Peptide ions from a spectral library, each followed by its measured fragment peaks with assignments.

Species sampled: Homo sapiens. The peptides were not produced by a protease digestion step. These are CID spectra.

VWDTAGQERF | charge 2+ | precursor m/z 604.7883
- 178.246 | 5
- 187.087 | 5
- 217.082 | 2 [DT internal]
- 241.133 | 2
- 258.160 | 7 [a2]
- 271.188 | 2
- 272.161 | 2
- 279.137 | 2
- 285.086 | 2
- 286.155 | 28 [b2]
- 302.114 | 4 [WD internal]
- 313.210 | 10
- 322.187 | 7 [y2]
- 330.235 | 3
- 387.188 | 3
- 401.182 | 16 [b3]
- 403.161 | 2 [WDT internal]
- 418.242 | 2
- 439.182 | 4
- 451.230 | 12 [y3]
- 469.232 | 3
- 471.295 | 3
- 482.296 | 3
- 487.248 | 4
- 499.289 | 4
- 502.230 | 11 [b4]
- 508.251 | 6
- 513.243 | 13 [b9-H2O^2]
- 521.305 | 2
- 521.807 | 6
- 522.249 | 34 [b9^2]
- 530.203 | 4
- 530.252 | 3
- 538.719 | 5
- 538.765 | 7
- 539.754 | 4
- 545.276 | 3
- 545.724 | 6
- 546.247 | 5 [y9-H2O^2]
- 546.295 | 34
- 547.775 | 2
- 548.834 | 6
- 552.200 | 2
- 552.267 | 11
- 555.255 | 22 [y9^2]
- 560.759 | 17
- 563.814 | 3
- 564.766 | 2
- 569.247 | 2
- 571.330 | 4
- 571.829 | 5
- 572.330 | 29
- 572.823 | 9
- 573.268 | 30 [b5]
- 579.287 | 8 [y4]
- 582.285 | 9
- 582.338 | 5
- 586.313 | 4
- 586.782 | 3
- 587.268 | 4
- 612.279 | 2 [b6-H2O]
- 612.373 | 2
- 630.288 | 3 [b6]
- 636.311 | 71 [y5]
- 643.315 | 2
- 658.270 | 12
- 661.325 | 4
- 662.326 | 43
- 665.285 | 3
- 681.313 | 2
- 690.327 | 2 [y6-NH3]
- 707.348 | 24 [y6]
- 709.274 | 3
- 710.280 | 3
- 712.343 | 5
- 740.336 | 2 [b7-H2O]
- 741.328 | 2
- 758.342 | 11 [b7]
- 764.260 | 4
- 769.361 | 2
- 771.354 | 6
- 808.395 | 31 [y7]
- 834.340 | 2
- 838.383 | 4
- 843.461 | 3
- 851.361 | 2
- 857.408 | 2
- 869.376 | 2 [b8-H2O]
- 887.391 | 5 [b8]
- 895.354 | 6
- 900.396 | 2
- 905.412 | 20 [y8-H2O]
- 913.373 | 2
- 923.423 | 100 [y8]
- 929.487 | 4
- 973.482 | 2
- 991.375 | 2
- 1028.450 | 3
- 1043.496 | 3 [b9]
- 1109.500 | 2 [y9]
Certainty: firm, 99%

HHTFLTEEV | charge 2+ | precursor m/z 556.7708
- 151.128 | 4
- 151.136 | 12
- 178.248 | 11
- 183.112 | 2
- 203.751 | 2
- 204.175 | 9
- 229.118 | 11 [y2-H2O]
- 247.128 | 4 [y2]
- 247.142 | 2
- 259.092 | 3 [EE internal]
- 275.124 | 6 [b2]
- 280.130 | 2
- 326.132 | 2
- 343.197 | 2
- 344.145 | 4
- 358.158 | 2 [b3-H2O]
- 360.139 | 7 [TEE internal]
- 376.171 | 2 [b3]
- 418.760 | 2
- 424.706 | 3 [b7-H2O^2]
- 425.208 | 3
- 433.710 | 8 [b7^2]
- 439.224 | 2
- 455.730 | 3
- 456.757 | 2
- 457.229 | 3
- 459.208 | 2 [y4-H2O]
- 470.748 | 6
- 471.419 | 2
- 476.716 | 3
- 476.756 | 2
- 477.220 | 6 [y4]
- 483.234 | 6
- 484.234 | 8
- 489.227 | 19 [b8-H2O^2]
- 490.682 | 2
- 490.753 | 9
- 497.278 | 2
- 497.711 | 3
- 498.189 | 3
- 498.233 | 100 [b8^2]
- 503.277 | 2
- 506.749 | 2
- 508.220 | 3
- 511.111 | 2
- 516.257 | 14
- 519.262 | 2
- 521.224 | 2
- 523.241 | 5 [b4]
- 524.766 | 3
- 525.272 | 3
- 526.726 | 3
- 527.291 | 2
- 528.270 | 2
- 532.312 | 2
- 533.778 | 4
- 534.233 | 3
- 534.280 | 5
- 538.262 | 6
- 538.761 | 15
- 539.272 | 10
- 539.493 | 3
- 540.051 | 2
- 547.325 | 2
- 547.786 | 2
- 548.296 | 3
- 563.791 | 2
- 574.259 | 2
- 577.130 | 2
- 583.648 | 2
- 618.315 | 3 [b5-H2O]
- 618.577 | 2
- 622.448 | 2
- 623.646 | 2
- 625.617 | 3
- 625.786 | 2
- 636.326 | 20 [b5]
- 645.550 | 2
- 655.695 | 2
- 656.336 | 11
- 672.352 | 2
- 719.361 | 5 [b6-H2O]
- 721.336 | 2
- 737.376 | 14 [b6]
- 744.797 | 4
- 749.373 | 2
- 768.351 | 2
- 769.420 | 13
- 826.622 | 2
- 840.292 | 3
- 848.411 | 5 [b7-H2O]
- 866.416 | 21 [b7]
- 868.399 | 2
- 875.115 | 2
- 927.094 | 2
- 977.449 | 3 [b8-H2O]
- 982.362 | 2
- 995.459 | 9 [b8]
- 1036.312 | 2
- 1113.912 | 2
Certainty: firm, 99%

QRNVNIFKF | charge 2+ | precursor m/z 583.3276
- 178.245 | 2
- 231.149 | 3
- 276.171 | 16 [y2-H2O]
- 277.155 | 2 [y2-NH3]
- 294.181 | 13 [y2]
- 297.659 | 2 [b5-H2O^2]
- 349.211 | 1
- 354.202 | 3 [b6-H2O^2]
- 354.693 | 2 [b6-NH3^2]
- 355.235 | 1
- 363.207 | 2 [b6^2]
- 414.230 | 2
- 422.743 | 1
- 427.736 | 3 [b7-H2O^2]
- 428.228 | 2 [b7-NH3^2]
- 436.741 | 1 [b7^2]
- 441.250 | 9 [y3]
- 483.268 | 1
- 490.613 | 2
- 490.948 | 2
- 491.282 | 1
- 491.784 | 19 [b8-H2O^2]
- 492.774 | 1
- 498.279 | 4 [b4]
- 500.791 | 5 [b8^2]
- 501.286 | 5
- 509.794 | 8
- 518.278 | 2
- 523.372 | 6
- 533.281 | 5
- 542.979 | 1
- 551.815 | 1
- 554.336 | 2 [y4]
- 556.313 | 5
- 556.808 | 4
- 556.966 | 1
- 560.793 | 7
- 561.998 | 2
- 565.321 | 6
- 565.392 | 2
- 565.812 | 10
- 566.803 | 1
- 574.325 | 2 [precursor-H2O^2]
- 574.818 | 10 [precursor-NH3^2]
- 594.311 | 2 [b5-H2O]
- 595.295 | 3 [b5-NH3]
- 612.322 | 9 [b5]
- 647.355 | 1
- 660.369 | 1
- 668.377 | 2 [y5]
- 679.403 | 1
- 680.385 | 2
- 683.415 | 1
- 692.401 | 1
- 697.412 | 10 [a6]
- 707.396 | 7 [b6-H2O]
- 708.381 | 13 [b6-NH3]
- 722.934 | 1
- 725.407 | 47 [b6]
- 728.391 | 3
- 732.410 | 2
- 735.421 | 1
- 736.426 | 2
- 736.928 | 4
- 757.891 | 2
- 764.940 | 2
- 765.439 | 8
- 776.342 | 1
- 827.454 | 1
- 837.445 | 2
- 838.424 | 1
- 844.482 | 4 [a7]
- 854.464 | 15 [b7-H2O]
- 855.450 | 33 [b7-NH3]
- 872.475 | 100 [b7]
- 881.490 | 2 [y7]
- 889.501 | 1
- 983.544 | 4 [b8-NH3]
- 1000.572 | 3 [b8]
Certainty: firm, 99%